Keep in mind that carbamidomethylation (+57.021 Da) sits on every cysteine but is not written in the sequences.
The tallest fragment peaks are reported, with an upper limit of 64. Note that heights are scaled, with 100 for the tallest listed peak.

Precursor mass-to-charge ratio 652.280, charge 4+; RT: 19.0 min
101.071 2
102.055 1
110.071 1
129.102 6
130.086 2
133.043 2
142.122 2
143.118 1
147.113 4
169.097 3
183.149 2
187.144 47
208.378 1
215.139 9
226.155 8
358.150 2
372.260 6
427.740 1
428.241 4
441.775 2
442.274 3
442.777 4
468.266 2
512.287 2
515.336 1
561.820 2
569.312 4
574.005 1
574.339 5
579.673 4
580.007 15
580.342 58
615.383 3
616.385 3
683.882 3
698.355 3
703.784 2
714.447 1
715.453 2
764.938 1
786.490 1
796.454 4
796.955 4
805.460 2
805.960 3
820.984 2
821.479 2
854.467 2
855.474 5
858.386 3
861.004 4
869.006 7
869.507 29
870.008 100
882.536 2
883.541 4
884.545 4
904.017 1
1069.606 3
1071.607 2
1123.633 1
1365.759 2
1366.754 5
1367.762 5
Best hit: GYHASDDGTKCVDVNECETGVHR, very likely
Formula: C104H160N34O41S2
Calculated monoisotopic mass: 2605.0922 Da
Intensity explained: 4%
Backbone bonds with an ion: 6 of 22
Measured neutral mass: 2605.091 Da
Matched peaks: 468.266 is y4, 569.312 is y5, 698.355 is y6, 858.386 is y7, 358.150 is b3, 703.784 is b13²⁺, 102.055 is imm. E, 110.071 is imm. H, 133.043 is imm. C(cam)
Looks chimeric with: TIPITREEKPAVTAAPKK [z=3] - 147.113 is y1, 215.139 is b2, 372.260 is y3, 615.383 is y6, 714.447 is y7, 882.536 is y9

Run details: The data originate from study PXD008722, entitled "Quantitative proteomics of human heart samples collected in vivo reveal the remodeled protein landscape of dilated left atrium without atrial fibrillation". This sample is of Homo sapiens origin. Sample details: material: right atrium biopsy; clinical group: mitral valve regurgitation; fraction: 11. The protease used was trypsin. Recorded with HCD fragmentation (instrument: Q Exactive).